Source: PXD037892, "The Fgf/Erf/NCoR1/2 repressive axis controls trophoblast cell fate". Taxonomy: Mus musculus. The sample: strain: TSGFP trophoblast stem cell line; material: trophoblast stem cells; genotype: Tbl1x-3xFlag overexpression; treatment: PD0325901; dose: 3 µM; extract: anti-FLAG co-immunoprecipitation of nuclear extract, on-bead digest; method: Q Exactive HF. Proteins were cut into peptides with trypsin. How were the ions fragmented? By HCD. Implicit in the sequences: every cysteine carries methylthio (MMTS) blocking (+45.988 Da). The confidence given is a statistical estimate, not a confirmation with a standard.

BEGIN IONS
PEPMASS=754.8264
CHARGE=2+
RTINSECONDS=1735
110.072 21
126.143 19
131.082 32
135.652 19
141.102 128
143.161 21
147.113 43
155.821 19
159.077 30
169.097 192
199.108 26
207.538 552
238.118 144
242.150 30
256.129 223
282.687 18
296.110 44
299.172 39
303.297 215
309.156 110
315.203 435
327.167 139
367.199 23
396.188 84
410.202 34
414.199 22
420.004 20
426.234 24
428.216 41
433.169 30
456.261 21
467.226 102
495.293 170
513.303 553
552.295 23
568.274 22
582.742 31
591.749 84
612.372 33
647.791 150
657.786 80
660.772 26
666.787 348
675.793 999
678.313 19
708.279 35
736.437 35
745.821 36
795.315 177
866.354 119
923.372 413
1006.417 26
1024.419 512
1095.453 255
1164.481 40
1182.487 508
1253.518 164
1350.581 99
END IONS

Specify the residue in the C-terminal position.
K, lysine.

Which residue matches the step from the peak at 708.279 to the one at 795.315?
The gap amounts to 87.036; the matching residue is serine (S) at residue mass 87.032.

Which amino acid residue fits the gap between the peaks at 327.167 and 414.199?
Here the gap is 87.032, a match for serine (S) with its residue mass of 87.032.

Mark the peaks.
{"y1+": 147.113, "y2+": 296.110, "y3+": 433.169, "y6+": 708.279, "y7+": 795.315, "y8+": 866.354, "y9+": 923.372, "y10+": 1024.419, "y11+": 1095.453, "y12+": 1182.487, "y12++": 591.749, "y13+": 1253.518, "y14+": 1350.581, "y14++": 675.793, "b2+": 159.077, "b3+": 256.129, "b4+": 327.167, "b5+": 414.199, "y10-H2O+": 1006.417, "y12-H2O+": 1164.481, "y12-H2O++": 582.742, "y14-H2O++": 666.787, "b3-H2O+": 238.118, "b4-H2O+": 309.156, "b5-H2O+": 396.188, "b6-H2O+": 467.226, "b7-H2O+": 568.274, "a2+": 131.082, "a4+": 299.172, "parent-H2O++": 745.821, "int PA-CO": 141.102, "int PA": 169.097, "int TP": 199.108, "int PASAT": 428.216, "imm. H": 110.072}

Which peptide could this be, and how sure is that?
1. GTPASATGASTSSHCK (0.99)